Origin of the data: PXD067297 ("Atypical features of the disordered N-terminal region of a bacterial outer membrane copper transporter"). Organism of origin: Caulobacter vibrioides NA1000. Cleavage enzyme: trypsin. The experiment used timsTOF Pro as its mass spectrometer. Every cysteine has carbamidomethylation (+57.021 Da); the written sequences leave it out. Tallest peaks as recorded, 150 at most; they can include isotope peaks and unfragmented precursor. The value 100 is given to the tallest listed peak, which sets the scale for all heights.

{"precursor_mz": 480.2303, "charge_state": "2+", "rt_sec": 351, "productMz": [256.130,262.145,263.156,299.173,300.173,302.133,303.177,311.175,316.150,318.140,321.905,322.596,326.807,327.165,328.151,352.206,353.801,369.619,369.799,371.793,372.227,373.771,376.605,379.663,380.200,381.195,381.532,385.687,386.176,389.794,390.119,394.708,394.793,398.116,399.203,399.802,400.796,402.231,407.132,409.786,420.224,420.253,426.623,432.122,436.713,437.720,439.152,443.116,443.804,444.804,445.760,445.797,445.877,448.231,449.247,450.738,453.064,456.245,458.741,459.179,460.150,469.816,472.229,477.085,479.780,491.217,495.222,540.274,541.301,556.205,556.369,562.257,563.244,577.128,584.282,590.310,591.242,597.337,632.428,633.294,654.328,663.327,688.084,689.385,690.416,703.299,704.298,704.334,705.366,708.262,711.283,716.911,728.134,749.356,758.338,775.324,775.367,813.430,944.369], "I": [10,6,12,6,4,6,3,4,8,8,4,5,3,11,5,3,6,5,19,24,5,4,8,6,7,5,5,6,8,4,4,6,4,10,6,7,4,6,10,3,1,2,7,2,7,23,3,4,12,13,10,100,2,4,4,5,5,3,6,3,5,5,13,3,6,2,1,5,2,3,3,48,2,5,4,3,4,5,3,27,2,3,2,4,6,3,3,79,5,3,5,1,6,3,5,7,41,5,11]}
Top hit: SPAAAANDSR (prob. 0.99)
PTMs: none | Molecular formula: C37H62N14O16 | Calculated mass: 958.4468 Da | Precursor mass error: -0.8 ppm | Share of listed intensity explained: 28% | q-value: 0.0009 | Neutral mass: 958.446 Da | Termini: one end was not made by the enzyme | Residues whose order the peaks leave open: N7-R10
Matched peaks: 491.217 y4; 562.257 y5; 633.294 y6; 704.334 y7; 775.367 y8; 436.713 y9^2+; 256.130 b3; 327.165 b4; 758.338 y8-17; 299.173 a4